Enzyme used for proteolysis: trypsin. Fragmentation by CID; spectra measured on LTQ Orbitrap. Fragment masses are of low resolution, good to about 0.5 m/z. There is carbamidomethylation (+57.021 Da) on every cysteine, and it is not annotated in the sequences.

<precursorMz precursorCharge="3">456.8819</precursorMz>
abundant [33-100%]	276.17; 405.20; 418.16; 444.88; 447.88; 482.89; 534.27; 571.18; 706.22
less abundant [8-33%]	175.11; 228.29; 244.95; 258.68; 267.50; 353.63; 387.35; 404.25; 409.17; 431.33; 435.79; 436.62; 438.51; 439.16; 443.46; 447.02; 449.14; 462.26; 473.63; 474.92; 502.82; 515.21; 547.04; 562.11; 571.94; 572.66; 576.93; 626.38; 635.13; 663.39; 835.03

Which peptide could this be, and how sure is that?
VKYADEEEETR - 0.99

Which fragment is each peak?
534.27 (y4) | 418.16 (b7++) | 571.18 (y9++) | 405.20 (y3) | 482.89 (b8++) | 276.17 (y2) | 706.22 (b6) | 663.39 (y5) | 409.17 (b7-H2O++) | 175.11 (y1) | 228.29 (b2) | 353.63 (b6++) | 462.26 (b4)

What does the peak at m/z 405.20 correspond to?
The ion at m/z 405.20 is y3, corresponding to the last 3 residues (ETR), charge 1+.